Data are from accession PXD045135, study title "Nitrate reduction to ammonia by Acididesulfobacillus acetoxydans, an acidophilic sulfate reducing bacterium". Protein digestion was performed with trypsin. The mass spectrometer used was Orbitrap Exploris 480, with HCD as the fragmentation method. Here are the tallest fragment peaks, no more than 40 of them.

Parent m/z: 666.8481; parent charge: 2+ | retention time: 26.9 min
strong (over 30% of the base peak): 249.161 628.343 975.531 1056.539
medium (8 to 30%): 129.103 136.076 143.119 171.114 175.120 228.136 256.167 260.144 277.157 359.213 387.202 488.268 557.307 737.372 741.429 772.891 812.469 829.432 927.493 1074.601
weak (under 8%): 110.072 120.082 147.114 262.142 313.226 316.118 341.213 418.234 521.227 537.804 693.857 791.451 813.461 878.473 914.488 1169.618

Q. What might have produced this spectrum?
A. YIEDALAGIPDR (secure, 99%)

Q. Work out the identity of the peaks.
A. 136.076 is Y immonium; 143.119 is internal GI-28; 171.114 is internal GI; 175.120 is y(1); 249.161 is a(2); 256.167 is internal ALA; 277.157 is b(2); 316.118 is internal EDA; 387.202 is y(3); 521.227 is b(4); 557.307 is y(5); 628.343 is y(6); 741.429 is y(7); 812.469 is y(8); 927.493 is y(9); 1056.539 is y(10); 1169.618 is y(11)
Probably co-isolated: MKVPSFELQVR [z=2] - 260.144 is b(2); 359.213 is b(3); 878.473 is y(7); 975.531 is y(8); 1074.601 is y(9)